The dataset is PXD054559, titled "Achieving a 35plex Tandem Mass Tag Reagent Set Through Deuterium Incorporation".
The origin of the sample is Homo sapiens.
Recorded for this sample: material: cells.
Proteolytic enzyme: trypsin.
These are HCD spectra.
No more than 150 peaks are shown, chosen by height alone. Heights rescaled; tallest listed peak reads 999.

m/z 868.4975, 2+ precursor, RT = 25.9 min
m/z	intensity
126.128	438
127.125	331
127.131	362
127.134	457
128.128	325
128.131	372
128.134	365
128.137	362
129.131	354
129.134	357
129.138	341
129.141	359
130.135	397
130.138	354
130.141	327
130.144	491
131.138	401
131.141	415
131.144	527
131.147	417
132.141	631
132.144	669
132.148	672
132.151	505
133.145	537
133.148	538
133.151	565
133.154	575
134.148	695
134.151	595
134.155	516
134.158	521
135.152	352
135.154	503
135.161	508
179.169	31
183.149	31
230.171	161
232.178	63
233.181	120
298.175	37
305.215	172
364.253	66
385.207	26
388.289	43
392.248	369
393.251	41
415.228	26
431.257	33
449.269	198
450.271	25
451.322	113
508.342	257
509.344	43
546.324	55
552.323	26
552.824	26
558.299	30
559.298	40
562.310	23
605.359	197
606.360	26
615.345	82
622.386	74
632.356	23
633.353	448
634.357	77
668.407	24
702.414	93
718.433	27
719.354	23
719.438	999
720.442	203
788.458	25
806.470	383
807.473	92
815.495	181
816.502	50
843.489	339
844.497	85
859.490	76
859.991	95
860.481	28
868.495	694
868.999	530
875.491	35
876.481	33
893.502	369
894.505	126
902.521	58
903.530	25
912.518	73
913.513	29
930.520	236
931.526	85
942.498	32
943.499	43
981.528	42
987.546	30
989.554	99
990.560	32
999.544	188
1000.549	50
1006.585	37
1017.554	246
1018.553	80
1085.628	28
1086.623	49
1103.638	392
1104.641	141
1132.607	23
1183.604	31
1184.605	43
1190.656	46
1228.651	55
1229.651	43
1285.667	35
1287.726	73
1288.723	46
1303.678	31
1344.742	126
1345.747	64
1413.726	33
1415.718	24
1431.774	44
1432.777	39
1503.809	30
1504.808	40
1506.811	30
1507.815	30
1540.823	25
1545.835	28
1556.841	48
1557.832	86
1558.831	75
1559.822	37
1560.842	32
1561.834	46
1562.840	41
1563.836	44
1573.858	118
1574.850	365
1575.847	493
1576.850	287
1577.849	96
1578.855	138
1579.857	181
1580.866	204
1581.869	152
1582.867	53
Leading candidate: (+304.21)-SGPSPLSSPNGK(+304.21)
Conf.: confident, 99%
Mods: a TMTpro tag on the N-terminus and a TMTpro tag on K12 | Chemical formula: C63[13C]14H128N16[15N]4O24 | Calculated monoisotopic mass: 1734.9761 Da | Precursor mass error: +2.5 ppm | Intensity explained: 87% | Bond coverage: 11 of 11 | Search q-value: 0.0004 | Organism: Homo sapiens | Measured neutral mass: 1734.980 Da | Residues whose order the peaks leave open: none
Fragment annotation: y(4) at 719.44; tag reporter at 134.15; p++ at 868.50; tag reporter at 132.15; tag reporter at 132.14; tag reporter at 132.14; tag reporter at 134.15; tag reporter at 133.15; tag reporter at 133.15; tag reporter at 133.15; tag reporter at 133.15; p++ 13C at 869.00; tag reporter at 131.14; tag reporter at 134.16; tag reporter at 134.16; tag reporter at 135.16; tag reporter at 132.15; tag reporter at 135.15; tag reporter at 130.14; tag reporter at 127.13; b(4) at 633.35; tag reporter at 126.13; tag reporter at 131.15; tag reporter at 131.14; tag reporter at 131.14; tag reporter at 130.14; y(8) at 1103.64; y(5) at 806.47; tag reporter at 128.13; b(1) at 392.25; y(6) at 893.50; tag reporter at 128.13; tag reporter at 128.14; tag reporter at 127.13; tag reporter at 129.14; tag reporter at 129.13; tag reporter at 130.14; tag reporter at 129.13; tag reporter at 135.15; tag reporter at 129.14; b(6) at 843.49; tag reporter at 127.13; tag reporter at 130.14; tag reporter at 128.13; y(2) at 508.34; b(8) at 1017.55; b(7) at 930.52; y(4) 13C at 720.44; b(2) at 449.27; y(3)-NH3 at 605.36; b(8)-H2O at 999.54; a(6) at 815.50; cleaved tag at 305.22; y(8) 13C at 1104.64; y(11) at 1344.74; y(6) 13C at 894.51; y(1) at 451.32; y(7)-NH3 at 989.55; p-H2O++ 13C at 859.99; y(4)-NH3 at 702.41; y(5) 13C at 807.47; b(7) 13C at 931.53; b(6) 13C at 844.50; b(4)-H2O at 615.35; b(8) 13C at 1018.55; b(4) 13C at 634.36; p-H2O++ at 859.49; y(3) at 622.39; y(10) at 1287.73; b(7)-H2O at 912.52; a(1) at 364.25; y(11) 13C at 1345.75; a(7) at 902.52; b(10) at 1228.65; b(3) at 546.32; b(8)-H2O 13C at 1000.55; a(6) 13C at 816.50; y(10) 13C at 1288.72; b(10) 13C at 1229.65; y(2) 13C at 509.34; b(1) 13C at 393.25; internal-SPL at 298.18; y(7) at 1006.59; b(11) at 1285.67; y(6)-H2O at 875.49; y(6)-NH3 at 876.48; b(2)-H2O at 431.26; y(7)-NH3 13C at 990.56; y(8)-H2O at 1085.63; y(8)++ at 552.32; y(3)-NH3 13C at 606.36; internal-SPLS at 385.21; y(8)++ 13C at 552.82; y(5)-H2O at 788.46; a(7) 13C at 903.53; b(2) 13C at 450.27